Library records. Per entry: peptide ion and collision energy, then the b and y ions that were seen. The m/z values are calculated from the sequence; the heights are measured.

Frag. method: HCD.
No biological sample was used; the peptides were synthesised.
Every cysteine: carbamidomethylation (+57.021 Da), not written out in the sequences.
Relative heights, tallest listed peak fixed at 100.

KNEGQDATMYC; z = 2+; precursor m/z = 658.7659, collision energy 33
179.048,100 y1 / 243.145,2 b2 /
342.112,58 y2 / 372.188,3 b3 /
422.693,2 b8++ / 473.152,2 y3 /
557.268,3 b5 / 672.295,4 b6 /
743.332,4 b7 / 844.380,8 b8 /
975.420,10 b9 / 1138.483,2 b10

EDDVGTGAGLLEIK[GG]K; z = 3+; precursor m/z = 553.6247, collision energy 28
147.113,12 y1 / 245.077,6 b2 /
316.192,1 y4++ / 360.104,16 b3 /
372.734,21 y5++ / 389.251,29 y2 /
429.276,3 y6++ / 457.787,6 y7++ /
459.172,3 b4 / 493.306,7 y8++ /
502.335,47 y3 / 516.194,2 b5 /
521.816,20 y9++ / 572.340,23 y10++ /
600.851,79 y11++ / 617.241,3 b6 /
631.377,94 y4 / 650.385,10 y12++ /
674.263,6 b7 / 707.899,8 y13++ /
744.461,100 y5 / 745.300,3 b8 /
765.412,3 y14++ / 802.321,22 b9 /
857.545,13 y6 / 914.567,37 y7 /
915.405,10 b10 / 985.604,5 y8 /
1042.625,12 y9 / 1200.695,2 y11

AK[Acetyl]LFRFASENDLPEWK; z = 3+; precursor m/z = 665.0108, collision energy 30
147.113,11 y1 / 242.150,80 b2 /
280.147,4 y4++ / 329.705,8 b5++ /
333.192,49 y2 / 355.234,17 b3 /
403.240,11 b6++ / 438.758,6 b7++ /
462.235,5 y3 / 482.274,4 b8++ /
546.795,3 b9++ / 559.287,88 y4 /
658.404,9 b5 / 661.330,11 b11++ /
672.372,31 y5 / 746.365,8 y12++ /
787.398,12 y6 / 805.472,9 b6 /
819.899,39 y13++ / 876.441,100 y14++ /
901.441,21 y7 / 961.494,4 y15++ /
963.541,10 b8 / 1030.484,8 y8 /
1092.584,10 b9 / 1117.516,11 y9 /
1321.654,9 b11 / 1434.738,3 b12

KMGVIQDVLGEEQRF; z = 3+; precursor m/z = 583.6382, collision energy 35
166.086,9 y1 / 260.143,3 b2 /
322.187,6 y2 / 329.191,3 b6++ /
386.705,6 b7++ / 416.233,14 b4 /
439.722,2 y7++ / 450.246,19 y3 /
529.317,16 b5 / 579.289,23 y4 /
657.375,6 b6 / 708.331,14 y5 /
765.353,100 y6 / 772.402,57 b7 /
871.471,28 b8 / 878.437,44 y7 /
977.505,3 y8 / 984.555,2 b9 /
1092.532,3 y9

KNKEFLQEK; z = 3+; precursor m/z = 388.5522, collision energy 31
147.113,65 y1 / 186.124,5 b3++ /
243.145,53 b2 / 250.645,9 b4++ /
259.153,12 y4++ / 276.155,60 y2 /
324.179,5 b5++ / 332.687,5 y5++ /
371.240,16 b3 / 380.721,12 b6++ /
404.214,65 y3 / 444.751,7 b7++ /
461.256,26 y7++ / 500.283,19 b4 /
509.272,16 b8++ / 517.298,100 y4 /
518.277,86 y8++ / 647.351,19 b5 /
664.366,70 y5 / 793.409,56 y6